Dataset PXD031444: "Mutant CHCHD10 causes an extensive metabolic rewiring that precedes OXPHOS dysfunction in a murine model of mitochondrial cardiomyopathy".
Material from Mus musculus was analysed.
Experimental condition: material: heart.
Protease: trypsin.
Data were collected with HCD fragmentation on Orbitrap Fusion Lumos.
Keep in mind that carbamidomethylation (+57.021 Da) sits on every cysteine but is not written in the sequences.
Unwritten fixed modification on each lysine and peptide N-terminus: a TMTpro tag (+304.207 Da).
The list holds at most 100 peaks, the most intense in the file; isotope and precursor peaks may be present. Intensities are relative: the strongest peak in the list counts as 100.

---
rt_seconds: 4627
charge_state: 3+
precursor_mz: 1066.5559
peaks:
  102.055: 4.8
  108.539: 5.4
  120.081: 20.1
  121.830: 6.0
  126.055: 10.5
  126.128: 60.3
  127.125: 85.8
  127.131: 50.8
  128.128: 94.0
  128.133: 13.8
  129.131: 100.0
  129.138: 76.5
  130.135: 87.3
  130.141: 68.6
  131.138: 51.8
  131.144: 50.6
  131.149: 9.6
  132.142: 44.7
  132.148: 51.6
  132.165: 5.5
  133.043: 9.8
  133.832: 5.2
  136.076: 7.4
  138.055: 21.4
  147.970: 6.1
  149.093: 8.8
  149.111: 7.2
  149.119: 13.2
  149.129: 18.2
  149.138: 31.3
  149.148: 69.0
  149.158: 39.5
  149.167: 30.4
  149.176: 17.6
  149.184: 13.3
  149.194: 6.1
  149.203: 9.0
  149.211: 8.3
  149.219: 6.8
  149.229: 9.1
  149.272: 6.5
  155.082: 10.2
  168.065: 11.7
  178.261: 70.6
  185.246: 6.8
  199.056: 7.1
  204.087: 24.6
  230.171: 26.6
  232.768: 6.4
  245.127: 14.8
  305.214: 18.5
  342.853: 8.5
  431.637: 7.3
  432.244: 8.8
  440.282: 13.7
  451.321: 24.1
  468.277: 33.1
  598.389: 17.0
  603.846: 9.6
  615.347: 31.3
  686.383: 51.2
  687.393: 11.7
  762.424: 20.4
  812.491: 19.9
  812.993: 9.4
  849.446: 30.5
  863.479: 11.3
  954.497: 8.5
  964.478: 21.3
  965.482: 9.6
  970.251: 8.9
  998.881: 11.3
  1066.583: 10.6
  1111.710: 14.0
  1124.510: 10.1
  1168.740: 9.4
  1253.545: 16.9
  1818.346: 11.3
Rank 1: YFAYDCESSFPGISTGPMKK
How sure: 99%
Mods: only the fixed ones | Calculated mass: 3196.6395 Da | Mass error: +2.0 ppm | Explained intensity: 64% | Bond coverage: 11 of 19 | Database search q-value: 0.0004 | Protein's organism: Mus musculus | Neutral mass: 3196.646 Da | Stretches of unproven order: S8-F10, P11-T15, P17-K19
Ion assignments: 102.055: Imm-E | 120.081: Imm-F | 126.128: reporter | 127.125: reporter | 127.131: reporter | 128.128: reporter | 128.133: reporter | 129.131: reporter | 129.138: reporter | 130.135: reporter | 130.141: reporter | 131.138: reporter | 131.144: reporter | 131.149: reporter | 132.142: reporter | 132.148: reporter | 133.043: Imm-C(cam) | 136.076: Imm-Y | 305.214: tag ion | 440.282: a1 | 451.321: y1 | 468.277: b1 | 615.347: b2 | 686.383: b3 | 812.491: y10^2+ | 812.993: y10^2+ isotope | 849.446: b4 | 964.478: b5 | 965.482: b5 isotope | 1111.710: y4 | 1124.510: b6 | 1168.740: y5 | 1253.545: b7